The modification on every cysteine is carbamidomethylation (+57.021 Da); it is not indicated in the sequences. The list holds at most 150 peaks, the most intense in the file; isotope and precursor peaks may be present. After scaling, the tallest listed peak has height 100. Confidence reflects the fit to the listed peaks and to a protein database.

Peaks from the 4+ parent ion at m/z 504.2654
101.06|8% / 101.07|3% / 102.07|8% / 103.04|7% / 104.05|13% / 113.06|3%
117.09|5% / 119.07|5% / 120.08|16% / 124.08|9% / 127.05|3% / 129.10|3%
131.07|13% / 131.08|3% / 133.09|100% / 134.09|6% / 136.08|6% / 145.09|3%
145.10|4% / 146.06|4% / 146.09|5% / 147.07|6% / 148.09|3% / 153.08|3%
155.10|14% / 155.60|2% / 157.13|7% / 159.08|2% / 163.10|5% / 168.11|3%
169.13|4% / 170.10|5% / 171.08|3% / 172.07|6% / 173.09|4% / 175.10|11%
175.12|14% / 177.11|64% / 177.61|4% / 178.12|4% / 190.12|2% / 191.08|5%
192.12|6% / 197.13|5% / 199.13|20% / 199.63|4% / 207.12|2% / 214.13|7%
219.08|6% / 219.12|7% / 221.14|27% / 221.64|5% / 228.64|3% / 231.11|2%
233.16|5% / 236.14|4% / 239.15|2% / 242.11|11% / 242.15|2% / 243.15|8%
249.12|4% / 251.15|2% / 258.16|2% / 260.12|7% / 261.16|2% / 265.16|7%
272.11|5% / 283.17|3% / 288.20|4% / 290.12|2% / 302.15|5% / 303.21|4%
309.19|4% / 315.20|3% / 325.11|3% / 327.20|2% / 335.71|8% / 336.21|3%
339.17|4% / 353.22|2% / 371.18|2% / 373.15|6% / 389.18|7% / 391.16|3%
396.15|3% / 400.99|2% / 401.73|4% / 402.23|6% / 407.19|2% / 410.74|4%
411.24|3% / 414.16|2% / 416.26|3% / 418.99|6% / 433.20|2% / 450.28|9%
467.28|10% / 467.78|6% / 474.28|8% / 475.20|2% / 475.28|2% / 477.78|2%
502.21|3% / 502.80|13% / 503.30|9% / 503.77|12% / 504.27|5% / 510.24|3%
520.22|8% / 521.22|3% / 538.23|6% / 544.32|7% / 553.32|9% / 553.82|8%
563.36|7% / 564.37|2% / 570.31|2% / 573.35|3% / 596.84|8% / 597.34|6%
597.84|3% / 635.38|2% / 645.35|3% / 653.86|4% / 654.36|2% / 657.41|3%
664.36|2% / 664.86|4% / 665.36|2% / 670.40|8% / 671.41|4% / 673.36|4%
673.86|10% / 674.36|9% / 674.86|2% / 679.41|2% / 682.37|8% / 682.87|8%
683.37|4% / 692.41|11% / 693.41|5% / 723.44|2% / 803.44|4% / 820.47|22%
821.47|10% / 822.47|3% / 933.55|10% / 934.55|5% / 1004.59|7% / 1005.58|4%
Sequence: MSATFIGNSTAIQELFKR
Estimated probability: 75%
Other contenders: M(ox)AATFIGNSTAIQELFKR, probability 10%
The evidence is split between these peptides.
Neutral mass: 2013.032 Da
Fragment matches, taking the likeliest candidate: immonium Q = 101.07, immonium M = 104.05, immonium F = 120.08, y1 = 175.12, a2 = 191.08, b2 = 219.08, int. SAT-H2O = 242.11, int. SAT = 260.12, b3-H2O = 272.11, b3 = 290.12, y2 = 303.21, b4-H2O = 373.15, b4 = 391.16, y6-H2O++ = 401.73, y6-NH3++ = 402.23, int. SATF = 407.19, y6++ = 410.74, y6++ isotope = 411.24, y3 = 450.28, y7++ = 467.28, y7++ isotope = 467.78, a5 = 510.24, b5-H2O = 520.22, b5-H2O isotope = 521.22, b5 = 538.23, y9-H2O++ = 544.32, y9++ = 553.32, y9++ isotope = 553.82, y4 = 563.36, y4 isotope = 564.37, y10++ = 596.84, y10++ isotope = 597.34, y10++ 2nd isotope = 597.84, y11-NH3++ = 645.35, y11++ = 653.86, y11++ isotope = 654.36, y12-H2O++ = 673.36, y12-NH3++ = 673.86, y12-NH3++ isotope = 674.36, y12-NH3++ 2nd isotope = 674.86, y12++ = 682.37, y12++ isotope = 682.87, y12++ 2nd isotope = 683.37, y5 = 692.41, y5 isotope = 693.41, y6-NH3 = 803.44, y6 = 820.47, y6 isotope = 821.47, y6 2nd isotope = 822.47, y7 = 933.55, y7 isotope = 934.55, y8 = 1004.59

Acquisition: Origin (species): Homo sapiens. Sample details: strain: HEK293T; medium: DMEM with 10% fetal calf serum and 2 mM glutamine; method: Q Exactive, HCD, label-free. Enzymatic digestion was performed using trypsin. Fragment ions were generated by HCD.